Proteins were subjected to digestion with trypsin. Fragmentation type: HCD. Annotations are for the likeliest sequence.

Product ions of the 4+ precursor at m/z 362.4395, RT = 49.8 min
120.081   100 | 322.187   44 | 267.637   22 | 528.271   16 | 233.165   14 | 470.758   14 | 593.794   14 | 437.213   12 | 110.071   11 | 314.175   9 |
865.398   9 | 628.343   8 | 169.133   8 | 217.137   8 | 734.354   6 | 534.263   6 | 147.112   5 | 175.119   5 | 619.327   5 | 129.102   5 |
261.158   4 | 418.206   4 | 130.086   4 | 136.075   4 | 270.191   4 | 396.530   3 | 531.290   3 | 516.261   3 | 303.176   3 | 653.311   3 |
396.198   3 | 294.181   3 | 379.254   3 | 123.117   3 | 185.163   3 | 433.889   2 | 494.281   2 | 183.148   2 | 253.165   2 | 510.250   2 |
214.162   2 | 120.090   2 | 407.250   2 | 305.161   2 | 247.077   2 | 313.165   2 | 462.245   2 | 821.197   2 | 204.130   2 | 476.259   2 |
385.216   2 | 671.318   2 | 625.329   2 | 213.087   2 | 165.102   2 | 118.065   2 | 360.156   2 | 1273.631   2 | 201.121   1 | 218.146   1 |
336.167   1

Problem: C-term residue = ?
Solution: Arginine (R)

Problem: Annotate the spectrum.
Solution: 175.119 is y1+ | 322.187 is y2+ | 437.213 is y3+ | 534.263 is y4+ | 267.637 is y4++ | 671.318 is y5+ | 336.167 is y5++ | 470.758 is y7++ | 314.175 is y7+++ | 528.271 is y8++ | 593.794 is y9++ | 396.198 is y9+++ | 433.889 is y10+++ | 261.158 is b2+ | 305.161 is b7+++ | 516.261 is y4-H2O+ | 653.311 is y5-H2O+ | 462.245 is y7-NH3++ | 233.165 is a2+ | 213.087 is int. PD | 247.077 is int. MD | 270.191 is int. LR | 360.156 is int. LMD | 385.216 is int. DLR | 407.250 is int. LRH | 110.071 is imm H | 120.081 is imm F | 396.530 is y9+++ iso1

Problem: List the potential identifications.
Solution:
* FLMDLRHPDFR, high

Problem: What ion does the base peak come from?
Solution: m/z 120.081: imm F, the immonium ion of phenylalanine.

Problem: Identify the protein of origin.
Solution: Isoform 2 of Syntaxin-binding protein 1 (STXBP1, P61764-2, Homo sapiens), residues 578 to 588.

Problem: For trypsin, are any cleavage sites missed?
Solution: The number of missed sites is 1: after R6.

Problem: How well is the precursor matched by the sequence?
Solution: The error is +3.5 ppm relative to the theoretical m/z of 362.4382.